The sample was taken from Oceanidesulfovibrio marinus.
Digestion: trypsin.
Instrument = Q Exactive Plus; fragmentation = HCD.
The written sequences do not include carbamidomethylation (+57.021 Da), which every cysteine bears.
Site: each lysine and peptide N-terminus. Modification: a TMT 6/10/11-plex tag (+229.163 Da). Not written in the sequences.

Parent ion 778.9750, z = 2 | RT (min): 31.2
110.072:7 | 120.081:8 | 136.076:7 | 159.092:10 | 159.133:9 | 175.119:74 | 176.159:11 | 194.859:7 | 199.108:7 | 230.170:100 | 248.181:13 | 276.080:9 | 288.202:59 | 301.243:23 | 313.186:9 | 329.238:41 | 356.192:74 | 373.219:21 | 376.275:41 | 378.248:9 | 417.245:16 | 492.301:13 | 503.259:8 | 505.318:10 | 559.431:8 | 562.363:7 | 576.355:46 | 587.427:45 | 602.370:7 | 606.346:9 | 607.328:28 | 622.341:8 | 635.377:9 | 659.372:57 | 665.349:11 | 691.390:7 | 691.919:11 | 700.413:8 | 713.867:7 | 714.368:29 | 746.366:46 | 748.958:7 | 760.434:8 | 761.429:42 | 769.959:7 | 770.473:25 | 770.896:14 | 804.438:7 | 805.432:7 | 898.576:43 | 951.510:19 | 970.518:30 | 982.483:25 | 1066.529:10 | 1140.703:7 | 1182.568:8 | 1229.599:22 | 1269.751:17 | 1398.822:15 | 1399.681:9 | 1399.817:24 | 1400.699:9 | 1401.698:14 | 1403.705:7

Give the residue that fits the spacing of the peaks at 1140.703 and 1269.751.
The interval measures 129.048 and matches glutamate (E), residue mass 129.043.

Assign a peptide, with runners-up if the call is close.
KPVDLEELR
ID confidence: 95%
Other contenders: -

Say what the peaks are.
- y1, 175.119
- cleaved tag, 230.170
- y2, 288.202
- y3, 417.245
- a1, 559.431
- b1, 587.427
- b7^2, 635.377
- y5, 659.372
- b8^2, 691.919
- b4, 898.576
- y8, 970.518
- b6, 1140.703
- b7, 1269.751